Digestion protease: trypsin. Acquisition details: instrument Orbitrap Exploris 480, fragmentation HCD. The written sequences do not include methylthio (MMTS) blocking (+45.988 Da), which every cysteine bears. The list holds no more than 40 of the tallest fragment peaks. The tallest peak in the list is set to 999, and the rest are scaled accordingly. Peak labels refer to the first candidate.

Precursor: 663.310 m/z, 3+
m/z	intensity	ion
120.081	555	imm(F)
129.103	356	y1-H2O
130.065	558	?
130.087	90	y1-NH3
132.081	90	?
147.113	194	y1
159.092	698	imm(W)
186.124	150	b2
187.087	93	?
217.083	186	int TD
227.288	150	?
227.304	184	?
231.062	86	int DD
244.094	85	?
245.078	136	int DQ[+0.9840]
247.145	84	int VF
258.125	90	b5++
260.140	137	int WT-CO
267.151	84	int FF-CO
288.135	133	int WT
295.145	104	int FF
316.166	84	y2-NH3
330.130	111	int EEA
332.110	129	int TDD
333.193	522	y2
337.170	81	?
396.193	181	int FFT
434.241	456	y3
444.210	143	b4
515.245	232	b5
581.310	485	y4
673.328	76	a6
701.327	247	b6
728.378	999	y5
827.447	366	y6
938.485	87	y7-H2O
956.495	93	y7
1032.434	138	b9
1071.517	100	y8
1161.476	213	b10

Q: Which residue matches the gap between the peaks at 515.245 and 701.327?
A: A difference of 186.082 is observed; it matches tryptophan (W), residue mass 186.079.

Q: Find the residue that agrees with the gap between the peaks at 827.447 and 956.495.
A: Spacing 129.048 -> glutamine (Q) with deamidation, residue mass 129.043.

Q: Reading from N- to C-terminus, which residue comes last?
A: K = lysine.

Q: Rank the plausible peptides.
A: GKEEAWTDDQ[+0.9840]VFFTWK [98%]